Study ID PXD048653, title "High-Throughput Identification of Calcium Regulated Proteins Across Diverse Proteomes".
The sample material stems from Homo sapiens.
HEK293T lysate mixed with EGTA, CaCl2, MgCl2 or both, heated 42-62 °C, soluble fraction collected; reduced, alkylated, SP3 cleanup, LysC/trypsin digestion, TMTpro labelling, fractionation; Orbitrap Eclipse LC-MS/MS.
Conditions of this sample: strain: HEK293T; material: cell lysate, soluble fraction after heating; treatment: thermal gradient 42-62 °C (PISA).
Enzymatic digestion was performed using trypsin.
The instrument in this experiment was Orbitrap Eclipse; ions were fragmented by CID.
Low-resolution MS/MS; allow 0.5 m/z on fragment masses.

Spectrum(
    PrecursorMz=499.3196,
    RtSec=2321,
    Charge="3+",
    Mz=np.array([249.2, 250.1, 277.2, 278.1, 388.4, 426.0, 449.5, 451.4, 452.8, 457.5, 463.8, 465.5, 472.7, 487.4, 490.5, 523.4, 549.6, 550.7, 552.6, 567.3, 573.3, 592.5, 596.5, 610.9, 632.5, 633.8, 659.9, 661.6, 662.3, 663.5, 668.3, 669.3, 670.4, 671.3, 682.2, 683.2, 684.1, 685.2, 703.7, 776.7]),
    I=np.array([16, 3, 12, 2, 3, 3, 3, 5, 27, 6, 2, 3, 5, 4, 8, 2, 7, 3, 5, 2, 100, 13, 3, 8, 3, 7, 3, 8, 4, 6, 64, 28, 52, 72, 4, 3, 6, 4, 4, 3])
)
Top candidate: [TMTpro]-SAEAILK[TMTpro]R [90%]
PTMs: a TMTpro tag on the N-terminus and a TMTpro tag on K7
Molecular formula: C54[13C]14H120N14[15N]4O18
Monoisotopic mass: 1494.9379 Da
Precursor error: -0.6 ppm
Bonds covered: 3 of 7
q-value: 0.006
Protein: Rabankyrin-5 (ANKFY1, Q9P2R3)
Protein's organism: Homo sapiens
Measured neutral mass: 1494.937 Da
Order not fixed by the main ion series: S1-E3, I5-K7
Identified fragments:
  452.8 y5^2+
  592.5 b3
  661.6 b7^2+
  663.5 b4